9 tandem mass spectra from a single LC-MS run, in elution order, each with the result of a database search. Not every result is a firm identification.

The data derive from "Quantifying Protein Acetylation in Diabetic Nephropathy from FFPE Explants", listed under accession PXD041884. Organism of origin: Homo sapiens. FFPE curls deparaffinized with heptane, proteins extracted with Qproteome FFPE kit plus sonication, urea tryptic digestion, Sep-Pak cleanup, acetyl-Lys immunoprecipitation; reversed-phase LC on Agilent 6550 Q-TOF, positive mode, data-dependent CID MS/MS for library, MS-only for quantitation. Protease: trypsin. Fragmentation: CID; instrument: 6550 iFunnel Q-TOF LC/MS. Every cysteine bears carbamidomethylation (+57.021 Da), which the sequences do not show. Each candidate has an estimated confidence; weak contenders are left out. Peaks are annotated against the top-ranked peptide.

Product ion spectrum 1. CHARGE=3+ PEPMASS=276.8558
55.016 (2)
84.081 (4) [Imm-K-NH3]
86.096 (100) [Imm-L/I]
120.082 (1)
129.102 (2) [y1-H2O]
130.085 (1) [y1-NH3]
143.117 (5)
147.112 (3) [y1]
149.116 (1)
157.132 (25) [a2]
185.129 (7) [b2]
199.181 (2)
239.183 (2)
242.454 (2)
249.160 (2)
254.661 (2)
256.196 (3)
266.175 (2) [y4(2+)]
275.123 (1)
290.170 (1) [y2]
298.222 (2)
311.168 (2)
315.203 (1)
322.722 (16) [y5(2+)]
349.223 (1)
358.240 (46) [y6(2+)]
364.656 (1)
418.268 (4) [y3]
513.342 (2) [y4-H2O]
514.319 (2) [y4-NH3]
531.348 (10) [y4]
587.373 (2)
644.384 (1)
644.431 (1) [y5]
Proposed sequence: LALIKE[+14.0157]K
Match probability: 0.65
Alternatives: IALIKE[+14.0157]K (0.15); LALIK[+14.0157]EK (0.10)

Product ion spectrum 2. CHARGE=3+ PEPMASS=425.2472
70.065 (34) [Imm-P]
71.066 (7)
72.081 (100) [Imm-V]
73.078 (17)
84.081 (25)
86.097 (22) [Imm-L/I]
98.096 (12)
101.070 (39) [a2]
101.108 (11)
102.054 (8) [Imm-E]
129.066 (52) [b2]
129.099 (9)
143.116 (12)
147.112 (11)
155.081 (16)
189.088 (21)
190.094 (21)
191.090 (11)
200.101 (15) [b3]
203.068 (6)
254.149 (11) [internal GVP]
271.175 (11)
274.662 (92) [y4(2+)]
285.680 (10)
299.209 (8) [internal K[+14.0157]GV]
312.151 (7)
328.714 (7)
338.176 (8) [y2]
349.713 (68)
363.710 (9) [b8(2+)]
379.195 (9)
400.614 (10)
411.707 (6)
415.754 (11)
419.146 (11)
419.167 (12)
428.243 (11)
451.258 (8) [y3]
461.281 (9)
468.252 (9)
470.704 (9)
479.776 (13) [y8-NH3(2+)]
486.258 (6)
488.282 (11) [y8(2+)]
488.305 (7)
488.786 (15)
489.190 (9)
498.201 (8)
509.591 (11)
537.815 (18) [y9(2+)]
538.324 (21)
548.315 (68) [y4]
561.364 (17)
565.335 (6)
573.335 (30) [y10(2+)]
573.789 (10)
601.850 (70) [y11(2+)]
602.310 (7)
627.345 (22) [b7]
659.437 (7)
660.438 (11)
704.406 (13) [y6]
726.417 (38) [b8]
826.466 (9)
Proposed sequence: AGAVEK[+14.0157]GVPLYR
Match probability: 0.75
Alternatives: AGAVE[+14.0157]KGVPLYR (0.15)

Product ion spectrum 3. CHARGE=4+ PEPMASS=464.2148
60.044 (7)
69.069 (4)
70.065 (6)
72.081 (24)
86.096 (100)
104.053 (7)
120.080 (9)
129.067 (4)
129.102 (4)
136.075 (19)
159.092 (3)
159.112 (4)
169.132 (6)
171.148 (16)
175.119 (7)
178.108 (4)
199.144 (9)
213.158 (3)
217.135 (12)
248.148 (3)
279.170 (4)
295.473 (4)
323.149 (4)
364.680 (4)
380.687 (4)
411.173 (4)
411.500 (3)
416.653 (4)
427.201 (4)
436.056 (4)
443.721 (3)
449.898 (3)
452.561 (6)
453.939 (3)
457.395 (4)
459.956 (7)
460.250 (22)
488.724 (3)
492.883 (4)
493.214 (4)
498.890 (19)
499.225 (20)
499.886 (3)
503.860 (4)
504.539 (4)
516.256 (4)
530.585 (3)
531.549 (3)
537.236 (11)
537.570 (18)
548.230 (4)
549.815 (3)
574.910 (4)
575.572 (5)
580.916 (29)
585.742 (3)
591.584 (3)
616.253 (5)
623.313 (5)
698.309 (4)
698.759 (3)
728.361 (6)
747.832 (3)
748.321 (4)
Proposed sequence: no reliable match

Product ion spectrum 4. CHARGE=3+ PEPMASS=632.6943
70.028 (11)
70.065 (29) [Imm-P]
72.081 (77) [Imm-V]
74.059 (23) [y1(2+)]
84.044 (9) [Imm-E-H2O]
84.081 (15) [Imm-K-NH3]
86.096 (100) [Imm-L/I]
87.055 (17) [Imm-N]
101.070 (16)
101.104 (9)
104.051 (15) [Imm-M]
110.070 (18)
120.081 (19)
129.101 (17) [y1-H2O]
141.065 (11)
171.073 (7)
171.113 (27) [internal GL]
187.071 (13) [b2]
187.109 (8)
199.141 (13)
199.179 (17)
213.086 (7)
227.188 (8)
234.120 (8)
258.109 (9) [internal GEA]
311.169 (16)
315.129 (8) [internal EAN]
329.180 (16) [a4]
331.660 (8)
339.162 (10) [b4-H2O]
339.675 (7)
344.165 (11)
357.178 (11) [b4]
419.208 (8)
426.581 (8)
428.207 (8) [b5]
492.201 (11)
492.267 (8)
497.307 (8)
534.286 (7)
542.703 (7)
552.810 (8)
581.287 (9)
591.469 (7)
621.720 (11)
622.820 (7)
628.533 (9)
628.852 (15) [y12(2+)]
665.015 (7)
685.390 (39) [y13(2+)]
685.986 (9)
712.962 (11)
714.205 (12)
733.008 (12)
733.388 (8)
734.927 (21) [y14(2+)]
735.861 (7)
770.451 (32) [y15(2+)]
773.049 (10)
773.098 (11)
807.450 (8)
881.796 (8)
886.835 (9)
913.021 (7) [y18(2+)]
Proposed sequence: ADGLAVIGVLMK[+14.0157]VGEANPK
Match probability: 0.25
Alternatives: ADGLAVIGVLMKVGE[+14.0157]ANPK (0.05)

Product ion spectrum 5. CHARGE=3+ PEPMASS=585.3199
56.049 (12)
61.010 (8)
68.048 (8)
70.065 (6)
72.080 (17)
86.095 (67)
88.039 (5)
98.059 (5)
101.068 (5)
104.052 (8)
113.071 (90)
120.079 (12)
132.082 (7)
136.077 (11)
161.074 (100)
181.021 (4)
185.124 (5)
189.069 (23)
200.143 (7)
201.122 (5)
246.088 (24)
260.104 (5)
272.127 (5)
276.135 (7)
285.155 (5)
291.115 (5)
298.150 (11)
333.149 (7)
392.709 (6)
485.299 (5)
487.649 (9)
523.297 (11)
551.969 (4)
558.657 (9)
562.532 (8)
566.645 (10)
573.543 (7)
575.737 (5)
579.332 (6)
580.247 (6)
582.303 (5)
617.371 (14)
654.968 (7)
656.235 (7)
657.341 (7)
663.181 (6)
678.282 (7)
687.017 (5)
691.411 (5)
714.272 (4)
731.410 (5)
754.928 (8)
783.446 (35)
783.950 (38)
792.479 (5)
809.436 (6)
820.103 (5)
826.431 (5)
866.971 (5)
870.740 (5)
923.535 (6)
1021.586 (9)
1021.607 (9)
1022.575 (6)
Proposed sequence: not identified

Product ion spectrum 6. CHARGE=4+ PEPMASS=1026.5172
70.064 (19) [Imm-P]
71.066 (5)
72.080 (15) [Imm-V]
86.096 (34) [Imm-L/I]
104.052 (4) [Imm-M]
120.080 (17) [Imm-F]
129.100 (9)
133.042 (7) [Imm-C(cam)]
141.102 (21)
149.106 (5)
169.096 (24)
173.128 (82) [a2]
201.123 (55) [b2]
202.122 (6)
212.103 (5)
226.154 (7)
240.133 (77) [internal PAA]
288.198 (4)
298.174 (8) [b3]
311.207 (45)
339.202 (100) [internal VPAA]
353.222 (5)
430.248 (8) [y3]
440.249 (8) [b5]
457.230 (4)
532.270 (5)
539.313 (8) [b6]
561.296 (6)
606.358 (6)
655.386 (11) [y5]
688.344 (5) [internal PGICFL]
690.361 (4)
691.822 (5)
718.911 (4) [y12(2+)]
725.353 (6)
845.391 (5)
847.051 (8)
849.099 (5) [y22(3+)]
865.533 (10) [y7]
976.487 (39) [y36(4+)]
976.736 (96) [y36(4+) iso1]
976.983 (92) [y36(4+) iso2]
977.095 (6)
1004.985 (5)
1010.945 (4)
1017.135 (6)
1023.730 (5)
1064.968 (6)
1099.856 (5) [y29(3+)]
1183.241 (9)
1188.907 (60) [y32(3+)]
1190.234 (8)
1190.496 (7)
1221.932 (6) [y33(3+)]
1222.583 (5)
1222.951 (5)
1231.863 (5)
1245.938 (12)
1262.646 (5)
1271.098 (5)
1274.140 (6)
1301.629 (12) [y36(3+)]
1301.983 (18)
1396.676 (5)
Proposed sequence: TVPAAVPGICFLSGGMSEEDATLNLNAINLCPLPKPWK, carrying a sodium ion in place of a proton (+21.982 Da) at an undetermined site
Match probability: 0.40

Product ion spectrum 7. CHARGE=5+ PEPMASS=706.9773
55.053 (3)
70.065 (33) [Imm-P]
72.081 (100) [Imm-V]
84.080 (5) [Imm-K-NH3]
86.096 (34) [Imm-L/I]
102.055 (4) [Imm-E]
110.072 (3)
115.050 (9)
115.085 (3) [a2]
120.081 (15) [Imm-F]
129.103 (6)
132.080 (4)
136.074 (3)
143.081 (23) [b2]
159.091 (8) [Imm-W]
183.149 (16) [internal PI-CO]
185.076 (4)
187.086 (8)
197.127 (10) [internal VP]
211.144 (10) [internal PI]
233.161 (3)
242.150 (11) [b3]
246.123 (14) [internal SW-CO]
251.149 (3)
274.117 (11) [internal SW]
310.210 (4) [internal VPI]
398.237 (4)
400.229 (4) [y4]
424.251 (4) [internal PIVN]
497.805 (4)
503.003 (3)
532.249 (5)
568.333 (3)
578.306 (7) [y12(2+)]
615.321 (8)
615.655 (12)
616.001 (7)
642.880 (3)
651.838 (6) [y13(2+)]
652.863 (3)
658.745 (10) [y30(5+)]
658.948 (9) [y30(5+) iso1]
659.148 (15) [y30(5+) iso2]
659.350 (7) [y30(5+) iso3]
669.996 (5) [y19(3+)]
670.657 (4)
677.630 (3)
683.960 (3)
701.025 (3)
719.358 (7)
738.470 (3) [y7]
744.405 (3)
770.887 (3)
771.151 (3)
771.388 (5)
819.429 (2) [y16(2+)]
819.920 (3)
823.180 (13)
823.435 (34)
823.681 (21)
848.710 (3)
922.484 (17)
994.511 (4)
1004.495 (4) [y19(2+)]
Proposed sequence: AAVPIVNLKDELLFPSWEALFSGSEGPLKPGAR + a sodium ion in place of a proton (+21.982 Da) (site open)
Match probability: 0.40

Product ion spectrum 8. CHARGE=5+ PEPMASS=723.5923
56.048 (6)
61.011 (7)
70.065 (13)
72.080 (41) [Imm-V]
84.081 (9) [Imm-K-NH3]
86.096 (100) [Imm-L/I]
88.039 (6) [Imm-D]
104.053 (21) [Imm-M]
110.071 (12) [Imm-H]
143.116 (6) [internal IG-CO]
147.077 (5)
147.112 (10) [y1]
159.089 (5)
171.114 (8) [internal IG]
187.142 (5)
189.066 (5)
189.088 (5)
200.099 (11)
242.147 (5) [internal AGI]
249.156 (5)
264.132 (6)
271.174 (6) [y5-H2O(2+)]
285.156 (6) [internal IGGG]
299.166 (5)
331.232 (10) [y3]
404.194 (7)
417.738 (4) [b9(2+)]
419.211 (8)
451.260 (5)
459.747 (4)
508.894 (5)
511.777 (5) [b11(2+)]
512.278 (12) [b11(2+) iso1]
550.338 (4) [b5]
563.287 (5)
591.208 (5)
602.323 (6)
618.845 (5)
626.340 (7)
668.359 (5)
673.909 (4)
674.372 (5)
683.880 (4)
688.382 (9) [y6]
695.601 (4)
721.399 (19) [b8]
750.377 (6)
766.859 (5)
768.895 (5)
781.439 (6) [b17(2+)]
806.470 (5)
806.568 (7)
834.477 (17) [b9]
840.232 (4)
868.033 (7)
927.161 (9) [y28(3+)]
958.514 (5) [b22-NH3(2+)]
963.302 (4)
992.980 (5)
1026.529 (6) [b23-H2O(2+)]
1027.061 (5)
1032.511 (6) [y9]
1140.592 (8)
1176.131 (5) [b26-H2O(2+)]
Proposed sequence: HVTVIGGGLMGAGIAQVAAATGHTVVLVDQTEDILAK via the M+1 peak
Match probability: 0.45
Alternatives: HVTVIGGGLMGAGIAQ[+0.9840]VAAATGHTVVLVDQTEDILAK (0.35)

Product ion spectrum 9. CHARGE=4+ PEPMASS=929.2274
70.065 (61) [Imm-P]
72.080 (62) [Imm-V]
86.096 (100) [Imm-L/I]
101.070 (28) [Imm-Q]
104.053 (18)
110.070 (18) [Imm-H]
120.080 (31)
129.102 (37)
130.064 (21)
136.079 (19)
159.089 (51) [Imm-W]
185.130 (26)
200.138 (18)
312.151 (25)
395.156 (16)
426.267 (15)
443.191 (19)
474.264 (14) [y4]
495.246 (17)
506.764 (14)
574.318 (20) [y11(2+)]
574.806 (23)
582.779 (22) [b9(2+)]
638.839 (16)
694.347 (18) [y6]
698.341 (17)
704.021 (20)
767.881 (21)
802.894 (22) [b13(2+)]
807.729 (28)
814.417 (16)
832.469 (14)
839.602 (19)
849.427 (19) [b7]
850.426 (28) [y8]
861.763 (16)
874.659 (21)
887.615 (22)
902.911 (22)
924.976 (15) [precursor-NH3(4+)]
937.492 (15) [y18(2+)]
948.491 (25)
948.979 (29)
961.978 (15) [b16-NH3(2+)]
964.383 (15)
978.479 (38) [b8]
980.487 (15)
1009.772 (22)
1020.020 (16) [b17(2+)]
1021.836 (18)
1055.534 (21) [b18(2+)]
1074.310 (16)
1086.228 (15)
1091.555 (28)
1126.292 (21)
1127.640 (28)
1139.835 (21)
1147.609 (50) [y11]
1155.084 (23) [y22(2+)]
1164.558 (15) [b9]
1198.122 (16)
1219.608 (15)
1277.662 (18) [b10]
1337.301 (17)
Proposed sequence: LIHEQDLEWLQQADVVVAEVTQPSLGVGYELGR + a sodium ion in place of a proton (+21.982 Da) (site open)
Match probability: 0.40